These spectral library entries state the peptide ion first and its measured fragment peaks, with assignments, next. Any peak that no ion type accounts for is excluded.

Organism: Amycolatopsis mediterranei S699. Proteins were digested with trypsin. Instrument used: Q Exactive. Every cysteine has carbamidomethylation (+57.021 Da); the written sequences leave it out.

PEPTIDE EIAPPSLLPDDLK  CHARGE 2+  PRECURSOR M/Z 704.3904
(547.807 | 100) <y10++>
(997.554 | 39) <y9>
(1094.607 | 36) <y10>
(215.138 | 30) <a2>
(587.303 | 26) <y5>
(260.196 | 23) <y2>
(243.134 | 22) <b2>
(201.123 | 18) <int SL>
(147.112 | 14) <y1>
(508.310 | 13) <int PPSLL>
(499.278 | 8) <y9++>
(900.503 | 8) <y8>
(169.097 | 7) <int AP>
(141.102 | 7) <int AP-CO>
(229.118 | 7) <int DL>
(129.102 | 7) <y1-H2O>
(296.162 | 6) <b3-H2O>
(1165.636 | 6) <y11>
(314.171 | 4) <b3>
(242.184 | 4) <y2-H2O>
(328.111 | 4) <int PDD>
(185.128 | 4) <int IA>
Conf.: high, 99%